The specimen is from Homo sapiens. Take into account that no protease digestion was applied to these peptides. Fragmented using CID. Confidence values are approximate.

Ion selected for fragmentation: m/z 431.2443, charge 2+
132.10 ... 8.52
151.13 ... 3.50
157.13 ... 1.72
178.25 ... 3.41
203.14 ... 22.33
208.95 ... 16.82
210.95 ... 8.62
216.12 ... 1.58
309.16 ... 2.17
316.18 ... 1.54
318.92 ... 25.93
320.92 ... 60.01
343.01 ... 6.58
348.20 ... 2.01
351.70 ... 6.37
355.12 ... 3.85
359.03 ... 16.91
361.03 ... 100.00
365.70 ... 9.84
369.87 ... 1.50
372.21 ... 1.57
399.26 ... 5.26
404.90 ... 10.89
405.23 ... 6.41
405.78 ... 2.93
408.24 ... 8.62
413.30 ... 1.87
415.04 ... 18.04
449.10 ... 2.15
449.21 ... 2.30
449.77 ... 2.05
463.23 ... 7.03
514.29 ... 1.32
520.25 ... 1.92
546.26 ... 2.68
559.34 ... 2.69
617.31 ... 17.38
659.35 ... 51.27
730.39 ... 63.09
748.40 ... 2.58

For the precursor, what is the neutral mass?
First m/z − 1.00728, then × 2: 860.474 Da.

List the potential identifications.
IPHDPVAL 99%

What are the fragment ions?
132.10	y(1)
203.14	y(2)
348.20	b(3)
365.70	b(7)^2+
399.26	y(4)
449.21	int HDPV
463.23	b(4)
514.29	y(5)
617.31	int PHDPVA
659.35	b(6)
730.39	b(7)
748.40	y(7)

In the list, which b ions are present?
b3, b4, b6 and b7.

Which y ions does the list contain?
y1, y2, y4, y5 and y7.